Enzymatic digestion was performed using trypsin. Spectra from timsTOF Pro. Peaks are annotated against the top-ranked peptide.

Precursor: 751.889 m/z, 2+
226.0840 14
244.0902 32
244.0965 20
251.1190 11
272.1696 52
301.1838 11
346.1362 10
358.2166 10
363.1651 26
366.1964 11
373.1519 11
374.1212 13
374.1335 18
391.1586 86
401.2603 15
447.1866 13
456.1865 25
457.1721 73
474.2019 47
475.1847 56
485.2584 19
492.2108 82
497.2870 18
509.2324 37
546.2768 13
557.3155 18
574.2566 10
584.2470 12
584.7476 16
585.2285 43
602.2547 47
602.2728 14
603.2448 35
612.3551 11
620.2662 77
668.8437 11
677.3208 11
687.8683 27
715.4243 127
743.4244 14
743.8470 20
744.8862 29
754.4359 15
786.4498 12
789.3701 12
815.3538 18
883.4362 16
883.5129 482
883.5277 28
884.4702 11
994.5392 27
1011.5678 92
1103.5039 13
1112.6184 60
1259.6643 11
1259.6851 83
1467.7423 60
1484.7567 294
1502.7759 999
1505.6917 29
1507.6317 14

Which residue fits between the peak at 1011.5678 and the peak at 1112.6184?
Observed difference: 101.0506. Matching residue: threonine (T). Residue mass: 101.0477.

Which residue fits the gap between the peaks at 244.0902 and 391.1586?
Between the peaks lies a gap of 147.0684, matching phenylalanine (F), for which the residue mass is 147.0684.

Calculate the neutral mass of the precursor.
1501.763 Da, which is the difference m/z − 1.00728 multiplied by 2.

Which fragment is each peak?
226.08 (b2-H2O) | 244.09 (b2) | 272.17 (y2) | 358.22 (y6++) | 363.17 (a3) | 373.15 (b3-H2O) | 374.13 (b3-NH3) | 391.16 (b3) | 474.20 (b4-H2O) | 475.18 (b4-NH3) | 492.21 (b4) | 602.25 (b5-H2O) | 603.24 (b5-NH3) | 620.27 (b5) | 687.87 (y12++) | 715.42 (y6) | 786.45 (y7) | 883.51 (y8) | 994.54 (y9-NH3) | 1011.57 (y9) | 1103.50 (b10) | 1112.62 (y10) | 1259.69 (y11) | 1502.78 (p)

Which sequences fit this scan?
  QDFTQPAPFAKPR: 0.99

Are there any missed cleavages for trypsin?
No missed cleavages.